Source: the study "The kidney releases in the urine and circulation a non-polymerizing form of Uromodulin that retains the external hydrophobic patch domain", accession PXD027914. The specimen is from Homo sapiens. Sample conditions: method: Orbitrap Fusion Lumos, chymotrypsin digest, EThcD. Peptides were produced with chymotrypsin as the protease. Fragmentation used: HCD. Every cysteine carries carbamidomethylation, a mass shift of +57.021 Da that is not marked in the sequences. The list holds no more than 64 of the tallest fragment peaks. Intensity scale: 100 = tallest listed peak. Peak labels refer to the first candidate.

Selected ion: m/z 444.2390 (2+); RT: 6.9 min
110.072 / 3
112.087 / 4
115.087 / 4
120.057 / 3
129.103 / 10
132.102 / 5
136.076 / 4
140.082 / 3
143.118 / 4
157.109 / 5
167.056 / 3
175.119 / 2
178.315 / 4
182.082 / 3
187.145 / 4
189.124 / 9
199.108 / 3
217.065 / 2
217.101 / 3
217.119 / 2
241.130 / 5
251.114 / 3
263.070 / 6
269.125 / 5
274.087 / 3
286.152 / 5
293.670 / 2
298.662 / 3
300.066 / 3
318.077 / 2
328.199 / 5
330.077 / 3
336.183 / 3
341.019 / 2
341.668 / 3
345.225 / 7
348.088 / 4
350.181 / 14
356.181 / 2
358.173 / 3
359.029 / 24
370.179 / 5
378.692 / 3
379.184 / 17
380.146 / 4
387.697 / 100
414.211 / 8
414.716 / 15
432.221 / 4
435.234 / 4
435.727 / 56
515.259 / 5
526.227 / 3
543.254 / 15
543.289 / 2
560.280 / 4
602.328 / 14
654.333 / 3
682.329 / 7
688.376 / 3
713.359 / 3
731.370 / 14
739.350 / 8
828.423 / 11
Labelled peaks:
prec-NH3++ 435.727
b5+ 543.254
y6+ 602.328
y7+ 731.370
b6++ 350.181
y2+ 189.124
b7-NH3+ 739.350
b4+ 414.211
b6-NH3+ 682.329
y3+ 345.225
b7-NH3++ 370.179
a5+ 515.259
b2+ 286.152
b2-NH3+ 269.125
y3-NH3+ 328.199
y1+ 132.102
immonium R-NH3 112.087
prec-H2O++ 435.234
b7++ 378.692
b5-NH3+ 526.227
y7-H2O+ 713.359
b6-NH3++ 341.668
Candidate peptides:
#1 REGAERGL	0.98
Mods: none | Formula: C35H62N14O13 | Monoisotopic mass: 886.4621 Da | Precursor error: +1.5 ppm | Cleavages seen: 6 of 7 | Organism: Homo sapiens | Observed mass: 886.463 Da | Cleavage: one end was not made by the enzyme